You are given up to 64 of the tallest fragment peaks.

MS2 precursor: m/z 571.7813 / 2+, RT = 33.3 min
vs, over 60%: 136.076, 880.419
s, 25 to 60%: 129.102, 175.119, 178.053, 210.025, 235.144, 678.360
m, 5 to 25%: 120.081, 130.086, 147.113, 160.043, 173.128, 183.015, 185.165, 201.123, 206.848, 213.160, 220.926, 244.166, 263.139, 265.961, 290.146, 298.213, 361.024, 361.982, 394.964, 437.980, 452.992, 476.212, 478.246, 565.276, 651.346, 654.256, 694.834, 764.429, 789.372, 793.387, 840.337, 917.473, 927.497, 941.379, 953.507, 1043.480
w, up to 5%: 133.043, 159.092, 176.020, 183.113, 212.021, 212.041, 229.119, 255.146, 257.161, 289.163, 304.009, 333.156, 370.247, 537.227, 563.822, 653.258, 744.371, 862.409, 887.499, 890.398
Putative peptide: VYSDLSSICR
Conf.: high, 99%
Modified residues: none
Molecular formula: C48H79N13O17S
Precursor error: +3.7 ppm
Share of listed intensity explained: 52%
Bonds covered: 7 of 9
Protein match: Cysteine-rich secretory protein LCCL domain-containing 1 (CRISPLD1, Q9H336)
Residues: 437-446
Organism: Homo sapiens
Precursor neutral mass: 1141.548 Da
Order not shown by the fragments: S7-C9
Identified fragments:
  136.076 Imm-Y
  880.419 y(8)
  235.144 a(2)
  175.119 y(1)
  678.360 y(6)
  565.276 y(5)
  263.139 b(2)
  173.128 internal LS-CO
  1043.480 y(9)
  201.123 internal LS
  793.387 y(7)
  478.246 y(4)
  229.119 internal DL
  862.409 y(8)-H2O
  183.113 internal LS-H2O

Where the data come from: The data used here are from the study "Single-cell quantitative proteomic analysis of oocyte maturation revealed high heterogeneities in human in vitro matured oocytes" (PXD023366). Taxon: Homo sapiens. Digestion: trypsin. MS2 spectra: HCD, acquired on Q Exactive HF.